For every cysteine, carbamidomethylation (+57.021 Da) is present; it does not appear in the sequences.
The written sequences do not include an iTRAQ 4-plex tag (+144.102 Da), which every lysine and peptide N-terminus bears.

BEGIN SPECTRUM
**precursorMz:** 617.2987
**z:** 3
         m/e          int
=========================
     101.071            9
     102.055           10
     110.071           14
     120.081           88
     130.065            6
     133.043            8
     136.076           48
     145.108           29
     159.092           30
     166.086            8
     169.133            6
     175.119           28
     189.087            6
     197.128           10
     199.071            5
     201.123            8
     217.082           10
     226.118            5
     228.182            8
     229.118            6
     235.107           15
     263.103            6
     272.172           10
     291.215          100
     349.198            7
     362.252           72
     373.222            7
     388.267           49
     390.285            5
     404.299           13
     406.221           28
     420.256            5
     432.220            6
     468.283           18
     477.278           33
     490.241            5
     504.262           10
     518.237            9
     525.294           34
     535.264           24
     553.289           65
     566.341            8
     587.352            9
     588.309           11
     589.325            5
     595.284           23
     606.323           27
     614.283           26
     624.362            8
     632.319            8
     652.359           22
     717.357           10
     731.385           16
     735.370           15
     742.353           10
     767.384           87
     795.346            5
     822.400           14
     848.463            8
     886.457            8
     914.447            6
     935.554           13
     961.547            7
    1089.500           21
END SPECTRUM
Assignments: y1 291.215 | imm(F) 120.081 | b6 767.384 | y2 362.252 | b4 553.289 | a4 525.294 | y3 477.278 | cleaved tag 145.108 | b3 406.221 | y4 606.323 | b5 652.359 | int DF-CO 235.107 | y5 735.370 | y6 822.400 | y4-H2O 588.309 | y12-H2O++ 742.353 | imm(E) 102.055 | y5-H2O 717.357 | int SE 217.082 | a5 624.362 | a7 886.457 | b2 349.198 | int DF 263.103 | int SE-CO 189.087 | b7 914.447 | int SE-H2O 199.071
Rank 1: GFGFVDFNSEEDAK
Probability: 99%
Bond coverage: 12 of 13 | Protein match: Nucleolin (Ncl, P09405) | Organism: Mus musculus | Observed mass: 1848.874 Da | Residues the ladder does not order: G1-F2

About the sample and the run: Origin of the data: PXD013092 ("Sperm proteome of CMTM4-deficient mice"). Sample from Mus musculus. Conditions of this sample: material: sperm; itraq mix: Cmtm4 knockout and wild type. Proteins were proteolysed with trypsin. Tandem mass spectra were obtained on Q Exactive.